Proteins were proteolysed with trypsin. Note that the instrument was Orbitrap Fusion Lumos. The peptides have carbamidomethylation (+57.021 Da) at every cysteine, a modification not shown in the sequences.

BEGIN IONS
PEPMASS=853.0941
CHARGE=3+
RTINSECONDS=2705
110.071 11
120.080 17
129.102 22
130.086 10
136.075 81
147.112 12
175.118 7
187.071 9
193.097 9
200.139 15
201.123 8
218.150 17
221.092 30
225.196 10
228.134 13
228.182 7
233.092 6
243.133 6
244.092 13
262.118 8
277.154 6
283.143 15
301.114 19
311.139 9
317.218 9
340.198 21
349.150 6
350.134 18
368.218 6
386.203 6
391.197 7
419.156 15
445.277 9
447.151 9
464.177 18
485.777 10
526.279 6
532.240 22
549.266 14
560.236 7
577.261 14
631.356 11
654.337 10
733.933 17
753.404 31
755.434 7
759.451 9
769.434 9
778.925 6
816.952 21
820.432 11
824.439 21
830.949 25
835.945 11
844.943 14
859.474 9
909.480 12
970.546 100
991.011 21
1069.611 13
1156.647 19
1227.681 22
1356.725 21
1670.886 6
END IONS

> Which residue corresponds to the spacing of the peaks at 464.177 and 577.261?
The difference is 113.084, which corresponds to leucine or isoleucine (L/I), residue mass 113.084.

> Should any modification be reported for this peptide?
No.

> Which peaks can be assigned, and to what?
120.080 = imm(F); 129.102 = y1-H2O; 130.086 = y1-NH3; 136.075 = imm(Y); 147.112 = y1; 187.071 = int GE; 193.097 = a2; 200.139 = y2-H2O; 201.123 = y2-NH3; 218.150 = y2; 221.092 = b2; 228.134 = int NI; 243.133 = int LE; 244.092 = int EN; 262.118 = int FN; 277.154 = int IY; 283.143 = int YF-CO; 301.114 = int GEN; 311.139 = int YF; 317.218 = y3; 340.198 = int PNK; 349.150 = int FNS; 350.134 = b3; 391.197 = int NIY; 445.277 = y4; 447.151 = b4-NH3; 464.177 = b4; 485.777 = y8++; 526.279 = int PNKW; 549.266 = a5; 560.236 = b5-NH3; 577.261 = b5; 631.356 = y5; 654.337 = int PNKWQ; 753.404 = int PNKWQV; 759.451 = y6; 778.925 = y14++; 835.945 = y15++; 909.480 = y16++; 970.546 = y8; 991.011 = y17++; 1069.611 = y9; 1156.647 = y10; 1227.681 = y11; 1356.725 = y12; 1670.886 = y15

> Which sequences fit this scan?
YGENIYFNSLEASVPNKWQVAK, confident, 99%

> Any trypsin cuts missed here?
Number missed: 1, directly after K17.